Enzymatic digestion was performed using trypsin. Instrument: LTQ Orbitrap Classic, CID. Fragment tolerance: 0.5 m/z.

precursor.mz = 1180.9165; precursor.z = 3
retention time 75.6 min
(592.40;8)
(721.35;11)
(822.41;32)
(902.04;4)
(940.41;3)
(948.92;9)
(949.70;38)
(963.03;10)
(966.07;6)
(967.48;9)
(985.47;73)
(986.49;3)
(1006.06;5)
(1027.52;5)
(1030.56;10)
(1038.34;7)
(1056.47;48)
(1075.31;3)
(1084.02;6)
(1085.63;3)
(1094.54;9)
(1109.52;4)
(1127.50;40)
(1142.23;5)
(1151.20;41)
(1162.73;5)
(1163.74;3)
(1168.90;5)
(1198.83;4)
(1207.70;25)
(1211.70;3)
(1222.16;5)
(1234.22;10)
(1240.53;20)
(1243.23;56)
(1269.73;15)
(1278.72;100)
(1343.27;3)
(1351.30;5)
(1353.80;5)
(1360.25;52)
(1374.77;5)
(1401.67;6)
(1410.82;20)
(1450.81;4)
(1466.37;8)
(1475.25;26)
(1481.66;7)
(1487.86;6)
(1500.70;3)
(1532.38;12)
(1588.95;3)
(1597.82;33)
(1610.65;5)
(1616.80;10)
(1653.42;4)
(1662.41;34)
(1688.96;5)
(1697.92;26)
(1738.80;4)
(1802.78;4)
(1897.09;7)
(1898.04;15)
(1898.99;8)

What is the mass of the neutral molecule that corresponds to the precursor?
3539.728 Da; that is (m/z − 1.00728) times 3.

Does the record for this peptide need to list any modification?
None to report.

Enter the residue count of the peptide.
32 residues long.

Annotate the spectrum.
592.40 [y5] | 721.35 [y6] | 822.41 [y7] | 902.04 [b16^2] | 963.03 [y18^2] | 966.07 [b18^2] | 985.47 [y8] | 986.49 [y8 isotope] | 1027.52 [y19^2] | 1030.56 [b19^2] | 1056.47 [y9] | 1084.02 [y20^2] | 1085.63 [b20-18^2] | 1094.54 [b20^2] | 1109.52 [y10-18] | 1127.50 [y10] | 1142.23 [b21-18^2] | 1151.20 [b21^2] | 1207.70 [b22^2] | 1211.70 [b11] | 1234.22 [b23-18^2] | 1240.53 [y11] | 1243.23 [b23^2] | 1269.73 [b24-18^2 or y23-18^2] | 1278.72 [y23^2 or b24^2] | 1343.27 [y24^2] | 1351.30 [b25-18^2] | 1353.80 [y12] | 1360.25 [b25^2] | 1374.77 [b12] | 1401.67 [b26-18^2] | 1410.82 [b26^2] | 1450.81 [y26^2] | 1466.37 [b27-18^2] | 1475.25 [b27^2] | 1481.66 [y13] | 1487.86 [b13] | 1532.38 [b28^2] | 1597.82 [b29^2] | 1610.65 [y14] | 1616.80 [b14] | 1653.42 [b30-18^2] | 1662.41 [b30^2] | 1688.96 [b31-18^2] | 1697.92 [b31^2] | 1738.80 [y16] | 1802.78 [b16]

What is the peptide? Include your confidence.
ILVISDSKEPEYLEGEGAEQILAAYTENMEAK [99%]